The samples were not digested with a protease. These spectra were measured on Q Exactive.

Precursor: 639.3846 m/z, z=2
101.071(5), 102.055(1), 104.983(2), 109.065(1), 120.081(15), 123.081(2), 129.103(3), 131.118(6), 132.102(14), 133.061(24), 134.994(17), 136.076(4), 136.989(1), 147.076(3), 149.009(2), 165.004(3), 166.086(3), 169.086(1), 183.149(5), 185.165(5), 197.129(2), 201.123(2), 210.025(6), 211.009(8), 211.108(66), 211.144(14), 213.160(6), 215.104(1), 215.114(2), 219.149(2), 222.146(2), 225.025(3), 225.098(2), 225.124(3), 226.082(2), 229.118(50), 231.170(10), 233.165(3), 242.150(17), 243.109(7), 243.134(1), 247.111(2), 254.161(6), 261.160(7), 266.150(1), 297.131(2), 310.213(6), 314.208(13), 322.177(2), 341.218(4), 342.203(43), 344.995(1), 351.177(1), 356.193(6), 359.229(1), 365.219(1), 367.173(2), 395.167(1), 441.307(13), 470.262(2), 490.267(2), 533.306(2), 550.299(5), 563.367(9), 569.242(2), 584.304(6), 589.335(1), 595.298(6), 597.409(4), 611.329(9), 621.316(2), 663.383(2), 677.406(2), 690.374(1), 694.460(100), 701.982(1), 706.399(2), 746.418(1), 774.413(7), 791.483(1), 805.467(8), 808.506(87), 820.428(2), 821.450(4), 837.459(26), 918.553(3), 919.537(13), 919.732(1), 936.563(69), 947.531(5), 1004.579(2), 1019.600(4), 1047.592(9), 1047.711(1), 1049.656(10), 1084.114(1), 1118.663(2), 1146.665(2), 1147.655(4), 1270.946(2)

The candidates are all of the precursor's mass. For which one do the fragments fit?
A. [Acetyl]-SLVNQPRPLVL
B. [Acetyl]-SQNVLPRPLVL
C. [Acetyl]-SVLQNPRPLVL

C - [Acetyl]-SVLQNPRPLVL. Series b and y, matched ions: 12 for A, 9 for B and 15 for C.

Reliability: 99%
Explained peaks:
- immonium Q, 101.071
- a1, 102.055
- y1, 132.102
- internal PL-28, 183.149
- a2, 201.123
- b2-18, 211.108
- internal PL, 211.144
- y2-18, 213.160
- internal QN-28, 215.114
- b2, 229.118
- y2, 231.170
- internal LQ, 242.150
- internal QN, 243.109
- internal PR, 254.161
- internal PLV, 310.213
- a3, 314.208
- internal VLQ, 341.218
- b3, 342.203
- internal LQN, 356.193
- y4, 441.307
- b4, 470.262
- internal PRPLV, 563.367
- b5, 584.304
- y5, 597.409
- y6, 694.460
- y7-17, 791.483
- y7, 808.506
- b7-17, 820.428
- b7, 837.459
- y8-17, 919.537
- y8, 936.563
- a9, 1019.600
- b9, 1047.592
- y9, 1049.656
- a10, 1118.663
- b10, 1146.665